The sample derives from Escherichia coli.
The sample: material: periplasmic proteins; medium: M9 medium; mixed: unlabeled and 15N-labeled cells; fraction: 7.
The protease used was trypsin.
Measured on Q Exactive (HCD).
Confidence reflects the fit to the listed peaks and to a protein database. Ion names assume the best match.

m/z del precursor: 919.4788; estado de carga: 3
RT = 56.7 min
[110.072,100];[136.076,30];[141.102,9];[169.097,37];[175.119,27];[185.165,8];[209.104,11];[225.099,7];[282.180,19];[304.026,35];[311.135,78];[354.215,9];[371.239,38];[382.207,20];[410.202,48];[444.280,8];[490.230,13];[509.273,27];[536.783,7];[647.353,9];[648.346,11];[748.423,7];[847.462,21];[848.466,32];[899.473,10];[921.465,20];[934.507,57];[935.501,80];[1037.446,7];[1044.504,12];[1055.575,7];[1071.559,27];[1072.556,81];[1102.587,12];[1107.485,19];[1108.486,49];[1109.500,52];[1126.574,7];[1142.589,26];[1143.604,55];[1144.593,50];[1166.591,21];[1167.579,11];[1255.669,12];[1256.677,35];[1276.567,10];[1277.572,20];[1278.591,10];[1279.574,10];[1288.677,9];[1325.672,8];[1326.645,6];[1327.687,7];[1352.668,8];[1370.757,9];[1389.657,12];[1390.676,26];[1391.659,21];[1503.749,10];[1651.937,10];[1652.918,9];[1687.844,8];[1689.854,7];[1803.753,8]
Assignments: 175.119 = y1 +R, 371.239 = y3 +PV, 647.353 = y5 +FE, 847.462 = y7 +TV, 934.507 = y8 +S, 1071.559 = y9 +H, 1142.589 = y10 +A, 1255.669 = y11 +I, 311.135 = b3 +[-17.0265]-QAQ, 410.202 = b4 +V, 509.273 = b5 +V, 1107.485 = b10, 354.215 = y3-NH3, 382.207 = a4, 282.180 = int PAL, 110.072 = imm(H)
Rank 1: [-17.0265]-QAQVVM[+15.9949]HDQAPALIIAHSTVFEPVR
Estimated confidence: 98%
Theoretical neutral mass: 2755.4116 Da
Mass error: +1.1 ppm
Backbone bonds with an ion: 12 of 24
Source protein: Dipeptide-binding protein (dppA, P23847)
Species: Escherichia coli
Measured neutral mass: 2755.415 Da